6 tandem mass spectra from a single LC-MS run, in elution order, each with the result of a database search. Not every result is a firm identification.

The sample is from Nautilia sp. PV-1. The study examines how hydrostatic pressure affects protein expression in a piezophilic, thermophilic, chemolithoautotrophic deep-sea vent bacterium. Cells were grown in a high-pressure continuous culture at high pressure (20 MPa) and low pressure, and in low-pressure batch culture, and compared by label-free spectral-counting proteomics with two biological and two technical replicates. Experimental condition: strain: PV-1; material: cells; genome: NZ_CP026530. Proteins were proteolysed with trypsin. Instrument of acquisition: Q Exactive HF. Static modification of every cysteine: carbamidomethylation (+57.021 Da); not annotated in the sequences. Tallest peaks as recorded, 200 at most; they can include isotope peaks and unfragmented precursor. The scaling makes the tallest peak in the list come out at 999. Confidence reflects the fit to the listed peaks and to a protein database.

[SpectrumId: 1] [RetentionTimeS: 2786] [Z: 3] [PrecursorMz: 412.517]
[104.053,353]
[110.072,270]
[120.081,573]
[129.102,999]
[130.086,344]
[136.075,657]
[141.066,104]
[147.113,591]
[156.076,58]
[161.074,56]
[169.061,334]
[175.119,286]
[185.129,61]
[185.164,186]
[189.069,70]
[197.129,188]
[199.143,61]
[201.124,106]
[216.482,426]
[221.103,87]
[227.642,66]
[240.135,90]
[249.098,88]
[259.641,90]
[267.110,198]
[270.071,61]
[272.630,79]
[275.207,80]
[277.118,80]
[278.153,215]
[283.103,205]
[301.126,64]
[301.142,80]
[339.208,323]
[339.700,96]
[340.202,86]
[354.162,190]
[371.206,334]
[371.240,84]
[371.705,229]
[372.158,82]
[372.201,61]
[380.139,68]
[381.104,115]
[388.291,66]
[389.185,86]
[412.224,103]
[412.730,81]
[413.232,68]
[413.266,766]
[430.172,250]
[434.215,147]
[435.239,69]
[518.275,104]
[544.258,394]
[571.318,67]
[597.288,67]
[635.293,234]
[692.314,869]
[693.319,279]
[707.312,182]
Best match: EGNDLYHEMK
Confidence: highly likely
Modified residues: none
Molecular formula: C52H78N14O19S
Calculated monoisotopic mass: 1234.5288 Da
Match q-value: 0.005
Precursor neutral mass: 1234.529 Da
Assignments: 147.113 -> y1 +K | 278.153 -> y2 +M | 544.258 -> y4 +HE | 272.630 -> y4++ | 707.312 -> y5 +Y | 354.162 -> y5++ | 129.102 -> y1-H2O | 130.086 -> y1-NH3 | 389.185 -> y3-H2O | 169.061 -> b2-H2O | 283.103 -> b3-H2O | 430.172 -> internal YHE | 104.053 -> Imm-M | 110.072 -> Imm-H | 136.075 -> Imm-Y

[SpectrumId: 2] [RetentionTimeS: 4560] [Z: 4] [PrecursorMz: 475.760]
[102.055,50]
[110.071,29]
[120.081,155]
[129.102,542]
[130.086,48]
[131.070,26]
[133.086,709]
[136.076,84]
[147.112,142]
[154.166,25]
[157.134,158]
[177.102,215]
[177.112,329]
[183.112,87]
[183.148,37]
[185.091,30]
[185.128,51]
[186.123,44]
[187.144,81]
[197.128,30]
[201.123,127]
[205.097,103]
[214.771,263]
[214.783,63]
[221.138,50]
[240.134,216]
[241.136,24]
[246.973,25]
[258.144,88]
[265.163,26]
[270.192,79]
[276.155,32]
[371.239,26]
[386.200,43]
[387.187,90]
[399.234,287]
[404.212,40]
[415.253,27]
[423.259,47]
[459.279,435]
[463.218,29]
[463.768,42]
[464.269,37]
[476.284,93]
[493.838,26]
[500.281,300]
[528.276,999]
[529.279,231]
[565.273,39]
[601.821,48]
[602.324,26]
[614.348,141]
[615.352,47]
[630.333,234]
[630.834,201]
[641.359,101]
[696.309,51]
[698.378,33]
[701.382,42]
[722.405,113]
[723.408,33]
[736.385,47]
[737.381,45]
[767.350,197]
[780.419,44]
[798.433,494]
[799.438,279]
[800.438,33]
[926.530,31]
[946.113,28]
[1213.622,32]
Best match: RLEEIGFEKPSPIQEK
Confidence: almost certain
Modified residues: none
Molecular formula: C85H138N22O27
Calculated monoisotopic mass: 1899.0102 Da
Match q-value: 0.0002
Precursor neutral mass: 1899.011 Da
Assignments: 147.112 -> y1 +K | 276.155 -> y2 +E | 404.212 -> y3 +Q | 614.348 -> y5 +PI | 701.382 -> y6 +S | 798.433 -> y7 +P | 926.530 -> y8 +K | 463.768 -> y8++ | 601.821 -> y10++ +FE | 630.333 -> y11++ +G | 270.192 -> b2 +RL | 399.234 -> b3 +E | 528.276 -> b4 +E | 641.359 -> b5 +I | 698.378 -> b6 +G | 129.102 -> y1-H2O | 130.086 -> y1-NH3 | 258.144 -> y2-H2O | 386.200 -> y3-H2O | 387.187 -> y3-NH3 | 780.419 -> y7-H2O | 371.239 -> a3 | 500.281 -> a4 | 177.102 -> internal GF-CO | 185.091 -> internal PS | 205.097 -> internal GF | 102.055 -> Imm-E | 120.081 -> Imm-F | 464.269 -> y8++ isotope | 529.279 -> b4 isotope | 602.324 -> y10++ isotope | 615.352 -> y5 isotope | 630.834 -> y11++ isotope | 799.438 -> y7 isotope | 800.438 -> y7 2nd isotope

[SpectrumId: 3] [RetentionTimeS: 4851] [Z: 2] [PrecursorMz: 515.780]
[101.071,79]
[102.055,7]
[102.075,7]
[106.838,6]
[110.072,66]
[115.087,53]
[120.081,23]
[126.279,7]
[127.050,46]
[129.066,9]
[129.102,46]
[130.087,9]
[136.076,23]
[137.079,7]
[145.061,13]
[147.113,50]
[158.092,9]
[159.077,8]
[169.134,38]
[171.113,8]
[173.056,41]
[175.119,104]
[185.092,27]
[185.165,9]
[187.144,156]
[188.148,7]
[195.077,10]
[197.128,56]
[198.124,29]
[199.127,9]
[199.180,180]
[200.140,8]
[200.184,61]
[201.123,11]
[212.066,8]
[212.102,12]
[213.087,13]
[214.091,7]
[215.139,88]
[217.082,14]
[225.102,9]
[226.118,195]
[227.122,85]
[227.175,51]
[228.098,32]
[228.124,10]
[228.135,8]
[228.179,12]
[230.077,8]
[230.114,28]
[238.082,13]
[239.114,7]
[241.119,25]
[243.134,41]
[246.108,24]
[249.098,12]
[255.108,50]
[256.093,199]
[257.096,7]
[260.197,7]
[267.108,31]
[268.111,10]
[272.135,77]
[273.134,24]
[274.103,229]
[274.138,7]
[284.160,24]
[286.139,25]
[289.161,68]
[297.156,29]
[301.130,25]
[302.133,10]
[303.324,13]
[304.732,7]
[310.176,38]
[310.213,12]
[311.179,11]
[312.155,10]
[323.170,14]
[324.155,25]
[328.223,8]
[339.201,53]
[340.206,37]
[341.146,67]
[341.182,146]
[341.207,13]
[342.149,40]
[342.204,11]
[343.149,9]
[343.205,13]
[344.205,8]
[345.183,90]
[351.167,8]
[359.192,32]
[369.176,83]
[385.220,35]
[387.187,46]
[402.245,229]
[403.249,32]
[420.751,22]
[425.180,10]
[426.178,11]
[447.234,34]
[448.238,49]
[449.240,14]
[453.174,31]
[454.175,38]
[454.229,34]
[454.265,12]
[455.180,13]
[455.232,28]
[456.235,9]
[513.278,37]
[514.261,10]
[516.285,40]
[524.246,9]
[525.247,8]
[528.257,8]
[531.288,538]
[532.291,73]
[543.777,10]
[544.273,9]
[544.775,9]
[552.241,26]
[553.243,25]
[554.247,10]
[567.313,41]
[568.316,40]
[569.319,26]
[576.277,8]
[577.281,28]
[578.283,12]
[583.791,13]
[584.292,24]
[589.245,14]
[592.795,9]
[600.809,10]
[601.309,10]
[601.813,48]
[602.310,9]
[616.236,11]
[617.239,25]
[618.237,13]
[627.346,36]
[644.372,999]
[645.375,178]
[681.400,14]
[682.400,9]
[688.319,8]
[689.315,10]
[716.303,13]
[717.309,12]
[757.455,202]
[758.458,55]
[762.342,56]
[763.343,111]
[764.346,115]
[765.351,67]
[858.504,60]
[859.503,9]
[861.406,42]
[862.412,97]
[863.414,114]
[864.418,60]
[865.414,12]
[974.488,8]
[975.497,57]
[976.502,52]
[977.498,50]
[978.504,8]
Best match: ESGLDQIIR
Confidence: more likely than not
Precursor neutral mass: 1029.545 Da
Assignments: 175.119 -> y1 +R | 644.372 -> y5 | 757.455 -> y6 +L | 217.082 -> b2 +ES | 274.103 -> b3 +G | 387.187 -> b4 +L | 158.092 -> y1-NH3 | 627.346 -> y5-NH3 | 256.093 -> b3-H2O | 369.176 -> b4-H2O | 102.055 -> a1 | 246.108 -> a3 | 359.192 -> a4 | 286.139 -> internal GLD | 101.071 -> Imm-Q | 102.075 -> Imm-Q isotope | 257.096 -> b3-H2O isotope | 645.375 -> y5 isotope | 758.458 -> y6 isotope

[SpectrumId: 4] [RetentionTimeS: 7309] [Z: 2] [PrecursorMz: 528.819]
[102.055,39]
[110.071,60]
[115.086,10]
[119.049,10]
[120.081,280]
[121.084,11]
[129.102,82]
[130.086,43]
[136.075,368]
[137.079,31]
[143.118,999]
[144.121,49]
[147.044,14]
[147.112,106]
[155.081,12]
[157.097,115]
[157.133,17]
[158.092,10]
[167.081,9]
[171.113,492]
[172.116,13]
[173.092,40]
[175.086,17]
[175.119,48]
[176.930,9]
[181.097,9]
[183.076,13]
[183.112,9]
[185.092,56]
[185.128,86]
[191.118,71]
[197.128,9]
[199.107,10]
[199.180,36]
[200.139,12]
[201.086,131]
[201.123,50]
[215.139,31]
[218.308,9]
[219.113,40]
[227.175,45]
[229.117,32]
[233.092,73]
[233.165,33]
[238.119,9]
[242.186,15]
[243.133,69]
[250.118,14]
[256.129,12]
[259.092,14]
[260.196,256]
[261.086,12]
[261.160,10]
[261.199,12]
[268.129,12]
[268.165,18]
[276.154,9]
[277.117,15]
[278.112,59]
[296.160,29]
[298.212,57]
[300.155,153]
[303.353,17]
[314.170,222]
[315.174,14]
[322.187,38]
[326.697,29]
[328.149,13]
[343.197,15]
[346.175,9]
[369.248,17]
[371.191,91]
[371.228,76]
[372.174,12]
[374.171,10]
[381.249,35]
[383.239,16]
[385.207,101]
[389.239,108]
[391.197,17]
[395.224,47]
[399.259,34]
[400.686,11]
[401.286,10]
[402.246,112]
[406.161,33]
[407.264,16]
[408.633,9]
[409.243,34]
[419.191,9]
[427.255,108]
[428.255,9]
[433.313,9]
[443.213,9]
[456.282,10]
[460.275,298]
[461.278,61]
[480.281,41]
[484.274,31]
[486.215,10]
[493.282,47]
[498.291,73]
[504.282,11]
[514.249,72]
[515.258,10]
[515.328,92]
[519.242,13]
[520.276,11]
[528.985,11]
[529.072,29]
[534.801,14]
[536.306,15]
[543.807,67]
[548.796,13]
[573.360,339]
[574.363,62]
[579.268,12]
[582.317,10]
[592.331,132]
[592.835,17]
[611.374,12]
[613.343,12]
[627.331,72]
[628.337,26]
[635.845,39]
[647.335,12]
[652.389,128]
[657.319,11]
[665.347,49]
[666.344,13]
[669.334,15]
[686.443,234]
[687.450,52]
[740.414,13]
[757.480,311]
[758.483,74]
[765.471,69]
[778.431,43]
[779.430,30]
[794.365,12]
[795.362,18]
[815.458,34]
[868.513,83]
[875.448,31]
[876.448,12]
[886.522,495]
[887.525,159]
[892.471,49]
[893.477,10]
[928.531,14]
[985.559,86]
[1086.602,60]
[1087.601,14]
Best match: AVEAIIAELK
Confidence: almost certain
Modified residues: none
Molecular formula: C48H85N11O15
Calculated monoisotopic mass: 1055.6227 Da
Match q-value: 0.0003
Precursor neutral mass: 1055.623 Da
Assignments: 147.112 -> y1 +K | 260.196 -> y2 +L | 389.239 -> y3 +E | 460.275 -> y4 +A | 573.360 -> y5 +I | 686.443 -> y6 +I | 757.480 -> y7 +A | 886.522 -> y8 +E | 171.113 -> b2 +AV | 300.155 -> b3 +E | 371.191 -> b4 +A | 484.274 -> b5 +I | 129.102 -> y1-H2O | 130.086 -> y1-NH3 | 242.186 -> y2-H2O | 371.228 -> y3-H2O | 868.513 -> y8-H2O | 143.118 -> a2 | 343.197 -> a4 | 456.282 -> a5 | 157.133 -> internal AI-CO | 173.092 -> internal EA-CO | 183.076 -> internal EA-H2O | 185.128 -> internal AI | 199.180 -> internal II-CO | 201.086 -> internal EA | 201.123 -> internal VE-CO | 215.139 -> internal EL-CO | 227.175 -> internal II | 229.117 -> internal VE | 243.133 -> internal EL | 296.160 -> internal EAI-H2O | 298.212 -> internal AII | 314.170 -> internal EAI | 369.248 -> internal AIIA | 427.255 -> internal EAII | 102.055 -> Imm-E | 144.121 -> a2 isotope | 172.116 -> b2 isotope | 261.199 -> y2 isotope | 315.174 -> internal EAI isotope | 428.255 -> internal EAII isotope | 461.278 -> y4 isotope | 574.363 -> y5 isotope | 687.450 -> y6 isotope | 758.483 -> y7 isotope | 887.525 -> y8 isotope

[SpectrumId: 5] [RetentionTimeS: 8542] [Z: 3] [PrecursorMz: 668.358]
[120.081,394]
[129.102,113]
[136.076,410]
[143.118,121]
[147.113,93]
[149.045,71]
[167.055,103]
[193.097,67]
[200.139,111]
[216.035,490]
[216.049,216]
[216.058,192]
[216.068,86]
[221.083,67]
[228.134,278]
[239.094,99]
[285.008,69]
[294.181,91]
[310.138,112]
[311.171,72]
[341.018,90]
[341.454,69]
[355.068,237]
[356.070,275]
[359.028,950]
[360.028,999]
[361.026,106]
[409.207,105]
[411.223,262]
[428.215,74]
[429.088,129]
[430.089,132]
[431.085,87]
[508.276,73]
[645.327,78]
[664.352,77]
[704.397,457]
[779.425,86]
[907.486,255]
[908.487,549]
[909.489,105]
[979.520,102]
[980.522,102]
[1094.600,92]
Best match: GIQEAAQGGVLAGFPVVDFK
Confidence: highly likely
Modified residues: none
Molecular formula: C92H143N23O27
Calculated monoisotopic mass: 2002.0524 Da
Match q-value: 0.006
Precursor neutral mass: 2002.052 Da
Assignments: 147.113 -> y1 +K | 294.181 -> y2 +F | 409.207 -> y3 +D | 508.276 -> y4 +V | 704.397 -> y6 +PV | 908.487 -> y8 +GF | 979.520 -> y9 +A | 428.215 -> b4 | 129.102 -> y1-H2O | 779.425 -> y16-H2O++ | 143.118 -> a2 | 411.223 -> internal PVVD | 120.081 -> Imm-F | 909.489 -> y8 isotope | 980.522 -> y9 isotope

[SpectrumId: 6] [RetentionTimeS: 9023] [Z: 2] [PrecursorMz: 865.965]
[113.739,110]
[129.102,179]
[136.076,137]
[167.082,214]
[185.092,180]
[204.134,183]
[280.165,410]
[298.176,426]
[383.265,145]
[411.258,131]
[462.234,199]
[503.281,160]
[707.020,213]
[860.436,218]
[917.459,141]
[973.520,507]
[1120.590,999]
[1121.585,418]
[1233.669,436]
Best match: EAPSIIFIDEIDAIGK
Confidence: highly likely
Modified residues: none
Molecular formula: C79H127N17O26
Calculated monoisotopic mass: 1729.9138 Da
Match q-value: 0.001
Precursor neutral mass: 1729.915 Da
Assignments: 204.134 -> y2 +GK | 503.281 -> y5 +DAI | 860.436 -> y8 +DEI | 973.520 -> y9 +I | 1120.590 -> y10 +F | 1233.669 -> y11 +I | 129.102 -> y1-H2O | 167.082 -> internal PS-H2O | 185.092 -> internal PS | 280.165 -> internal PSI-H2O | 298.176 -> internal PSI | 411.258 -> internal PSII | 1121.585 -> y10 isotope